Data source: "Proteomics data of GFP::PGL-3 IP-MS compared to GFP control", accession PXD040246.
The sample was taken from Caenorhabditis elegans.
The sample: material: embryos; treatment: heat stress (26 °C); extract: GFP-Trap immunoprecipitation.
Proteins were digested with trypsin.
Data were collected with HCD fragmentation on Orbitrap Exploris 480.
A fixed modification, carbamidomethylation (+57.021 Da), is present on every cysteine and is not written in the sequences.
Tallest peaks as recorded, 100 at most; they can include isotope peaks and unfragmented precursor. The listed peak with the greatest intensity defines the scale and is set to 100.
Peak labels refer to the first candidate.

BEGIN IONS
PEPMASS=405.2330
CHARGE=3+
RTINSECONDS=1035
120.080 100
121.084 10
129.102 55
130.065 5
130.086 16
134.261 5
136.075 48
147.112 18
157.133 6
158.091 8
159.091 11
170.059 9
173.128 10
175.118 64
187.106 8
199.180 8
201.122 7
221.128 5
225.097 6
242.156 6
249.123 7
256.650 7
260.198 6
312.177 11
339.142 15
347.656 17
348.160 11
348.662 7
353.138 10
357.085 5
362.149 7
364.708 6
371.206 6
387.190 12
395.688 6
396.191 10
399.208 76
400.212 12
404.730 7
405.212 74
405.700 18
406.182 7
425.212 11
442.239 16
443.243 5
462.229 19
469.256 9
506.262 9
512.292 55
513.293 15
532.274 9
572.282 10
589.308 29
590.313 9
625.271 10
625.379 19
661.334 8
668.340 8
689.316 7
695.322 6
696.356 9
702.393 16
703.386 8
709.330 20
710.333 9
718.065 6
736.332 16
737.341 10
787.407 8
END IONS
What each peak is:
m/z 120.080: imm(F)
m/z 121.084: imm(F) iso1
m/z 158.091: y1-NH3
m/z 173.128: IS-CO internal
m/z 175.118: y1
m/z 201.122: IS internal
m/z 225.097: SH internal
m/z 256.650: y4²⁺
m/z 312.177: y2
m/z 371.206: b3
m/z 399.208: y3
m/z 400.212: y3 iso1
m/z 425.212: b4-NH3
m/z 442.239: b4
m/z 443.243: b4 iso1
m/z 512.292: y4
m/z 513.293: y4 iso1
m/z 572.282: b5-NH3
m/z 589.308: b5
m/z 590.313: b5 iso1
m/z 625.379: y5
m/z 702.393: b6
Assignment: KNQAFLISHR [almost certain, 99%]
Formula: C54H88N18O14; Theoretical neutral mass: 1212.6727 Da; Precursor error: +3.6 ppm; Matched intensity: 46%; From protein: Wings apart-like protein homolog 1 (wapl-1, H2L0H5); Residues whose order the peaks leave open: K1-Q3